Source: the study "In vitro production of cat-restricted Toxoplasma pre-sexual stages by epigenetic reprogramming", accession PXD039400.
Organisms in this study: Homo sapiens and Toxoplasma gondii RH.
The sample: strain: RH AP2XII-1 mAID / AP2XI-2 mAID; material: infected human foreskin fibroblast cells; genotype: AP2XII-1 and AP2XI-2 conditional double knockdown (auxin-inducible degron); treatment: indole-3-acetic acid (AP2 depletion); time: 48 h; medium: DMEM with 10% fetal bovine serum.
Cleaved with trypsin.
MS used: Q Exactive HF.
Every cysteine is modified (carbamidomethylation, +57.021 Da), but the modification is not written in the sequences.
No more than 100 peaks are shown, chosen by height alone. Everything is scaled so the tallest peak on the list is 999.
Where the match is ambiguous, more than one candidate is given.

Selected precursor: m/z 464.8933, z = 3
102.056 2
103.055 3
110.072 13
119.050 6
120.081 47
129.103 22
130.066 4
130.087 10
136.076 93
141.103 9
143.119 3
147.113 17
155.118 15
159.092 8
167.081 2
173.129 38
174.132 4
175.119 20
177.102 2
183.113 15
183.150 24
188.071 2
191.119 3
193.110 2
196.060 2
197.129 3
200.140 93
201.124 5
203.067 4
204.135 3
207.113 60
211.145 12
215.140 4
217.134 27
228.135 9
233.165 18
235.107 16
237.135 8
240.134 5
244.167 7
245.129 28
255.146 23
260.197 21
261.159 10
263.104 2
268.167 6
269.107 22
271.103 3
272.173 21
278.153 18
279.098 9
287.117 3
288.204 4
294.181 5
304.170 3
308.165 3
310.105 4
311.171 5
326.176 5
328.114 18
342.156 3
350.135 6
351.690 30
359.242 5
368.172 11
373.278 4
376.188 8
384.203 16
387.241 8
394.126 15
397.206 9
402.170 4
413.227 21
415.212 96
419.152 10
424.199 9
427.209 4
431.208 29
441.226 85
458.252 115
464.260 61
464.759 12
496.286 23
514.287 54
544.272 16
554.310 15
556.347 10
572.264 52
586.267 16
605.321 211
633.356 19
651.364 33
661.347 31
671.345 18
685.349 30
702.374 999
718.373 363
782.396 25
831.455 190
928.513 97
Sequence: AYDDPLGFVHMK [almost certain, 99%]
PTMs: none
Formula: C64H93N15O18S
Mass error: +2.7 ppm
Backbone bonds with an ion: 10 of 11
Observed mass: 1391.658 Da
What each peak is: [(110.072, "imm(H)"), (120.081, "imm(F)"), (129.103, "y1-H2O"), (130.087, "y1-NH3"), (136.076, "imm(Y)"), (147.113, "y1"), (207.113, "a2"), (235.107, "b2"), (268.167, "internal PLG"), (278.153, "y2"), (328.114, "internal DDP"), (350.135, "b3"), (384.203, "internal FVH"), (394.126, "internal YDD"), (415.212, "y3"), (441.226, "internal GFVH"), (514.287, "y4"), (651.364, "internal PLGFVH"), (661.347, "y5"), (718.373, "y6"), (831.455, "y7"), (928.513, "y8")]